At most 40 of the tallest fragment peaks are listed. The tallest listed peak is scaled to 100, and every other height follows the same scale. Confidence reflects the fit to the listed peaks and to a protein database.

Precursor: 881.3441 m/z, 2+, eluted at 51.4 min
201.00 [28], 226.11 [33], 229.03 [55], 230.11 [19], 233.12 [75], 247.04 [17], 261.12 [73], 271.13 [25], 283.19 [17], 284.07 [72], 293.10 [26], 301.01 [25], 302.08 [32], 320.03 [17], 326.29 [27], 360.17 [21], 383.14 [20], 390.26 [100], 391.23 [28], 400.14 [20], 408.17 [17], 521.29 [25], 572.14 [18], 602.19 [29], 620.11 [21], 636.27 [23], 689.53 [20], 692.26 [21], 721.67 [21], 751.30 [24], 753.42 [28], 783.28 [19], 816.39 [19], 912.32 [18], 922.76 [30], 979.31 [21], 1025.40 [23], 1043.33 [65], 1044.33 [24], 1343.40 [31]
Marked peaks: a_2 (233.12), b_2 (261.12), y_3 (320.03), b_3 (390.26), b_3 isotope (391.23), b_4 (521.29), b_5 (636.27), b_6 (751.30), b_8-H2O (1025.40), b_8 (1043.33), b_8 isotope (1044.33), b_11 (1343.40)
First choice: M(+15.99)LEMDDEYEGNVEAT
Match confidence: 98%
Mods: oxidation on M1
Formula: C71H108N16O32S2
Theoretical neutral mass: 1760.6757 Da
Precursor error: -1.2 ppm
Bond coverage: 8 of 14
Measured neutral mass: 1760.674 Da
Specificity: one end was not made by the enzyme
Order not fixed by the main ion series: M1-L2, E7-Y8, E9-N11, E13-T15

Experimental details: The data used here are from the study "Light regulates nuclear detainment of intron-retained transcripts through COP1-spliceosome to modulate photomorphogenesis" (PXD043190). The specimen is from Arabidopsis thaliana. For digestion, trypsin was used. Fragment spectra were generated by HCD and measured on Orbitrap Fusion. Fragment tolerance: 0.5 m/z.